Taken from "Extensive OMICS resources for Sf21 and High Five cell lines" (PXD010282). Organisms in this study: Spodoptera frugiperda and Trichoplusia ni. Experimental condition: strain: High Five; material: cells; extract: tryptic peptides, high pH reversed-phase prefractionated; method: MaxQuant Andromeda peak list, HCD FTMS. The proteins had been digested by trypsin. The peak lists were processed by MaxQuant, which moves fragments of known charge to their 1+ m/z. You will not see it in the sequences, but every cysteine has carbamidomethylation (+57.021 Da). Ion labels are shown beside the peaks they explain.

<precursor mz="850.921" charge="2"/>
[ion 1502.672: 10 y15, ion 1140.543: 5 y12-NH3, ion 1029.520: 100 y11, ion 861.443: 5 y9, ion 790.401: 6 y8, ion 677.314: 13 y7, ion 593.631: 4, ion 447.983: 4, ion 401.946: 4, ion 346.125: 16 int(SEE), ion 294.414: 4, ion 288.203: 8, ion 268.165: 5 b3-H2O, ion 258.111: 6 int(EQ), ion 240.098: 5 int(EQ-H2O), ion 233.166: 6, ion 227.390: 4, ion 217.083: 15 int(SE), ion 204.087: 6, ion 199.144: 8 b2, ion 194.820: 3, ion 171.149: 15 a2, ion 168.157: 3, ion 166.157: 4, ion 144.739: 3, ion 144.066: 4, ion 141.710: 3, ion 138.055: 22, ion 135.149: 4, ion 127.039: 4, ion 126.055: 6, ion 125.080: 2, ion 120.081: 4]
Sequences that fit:
  VVSEEQPAAIEGDAASK [high]
Mods: none; Molecular formula: C71H117N19O29; Monoisotopic mass: 1699.8265 Da; Intensity explained: 67%; Cleavages seen: 5 of 16; Neutral mass: 1699.827 Da